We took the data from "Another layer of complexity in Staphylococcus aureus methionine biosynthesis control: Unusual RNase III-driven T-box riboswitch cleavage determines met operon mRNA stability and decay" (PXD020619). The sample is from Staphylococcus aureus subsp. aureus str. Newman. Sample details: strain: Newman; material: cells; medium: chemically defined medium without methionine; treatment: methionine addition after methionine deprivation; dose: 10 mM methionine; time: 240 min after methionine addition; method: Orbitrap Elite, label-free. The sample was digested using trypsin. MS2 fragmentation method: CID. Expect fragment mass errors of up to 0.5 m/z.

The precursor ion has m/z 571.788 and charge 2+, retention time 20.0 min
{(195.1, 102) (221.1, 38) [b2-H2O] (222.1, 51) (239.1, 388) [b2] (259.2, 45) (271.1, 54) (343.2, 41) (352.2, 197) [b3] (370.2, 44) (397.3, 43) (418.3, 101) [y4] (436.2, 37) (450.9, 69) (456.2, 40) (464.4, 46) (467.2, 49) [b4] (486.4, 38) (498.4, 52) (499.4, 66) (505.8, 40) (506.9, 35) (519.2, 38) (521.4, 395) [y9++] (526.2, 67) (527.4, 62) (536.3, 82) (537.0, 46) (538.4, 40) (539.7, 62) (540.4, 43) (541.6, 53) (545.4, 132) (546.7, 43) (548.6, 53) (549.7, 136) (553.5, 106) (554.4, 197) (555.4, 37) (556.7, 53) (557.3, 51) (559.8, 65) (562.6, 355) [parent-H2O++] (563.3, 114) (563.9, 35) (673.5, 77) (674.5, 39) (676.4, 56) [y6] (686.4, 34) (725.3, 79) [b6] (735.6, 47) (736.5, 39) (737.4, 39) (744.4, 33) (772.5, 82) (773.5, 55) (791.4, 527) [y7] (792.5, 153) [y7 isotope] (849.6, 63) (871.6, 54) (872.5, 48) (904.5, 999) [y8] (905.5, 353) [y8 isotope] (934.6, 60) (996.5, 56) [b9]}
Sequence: THIDEETGIK, probability 70% or THIDEETGLK, probability 30%
Mass alone cannot separate the I and L versions.
Observed mass: 1141.561 Da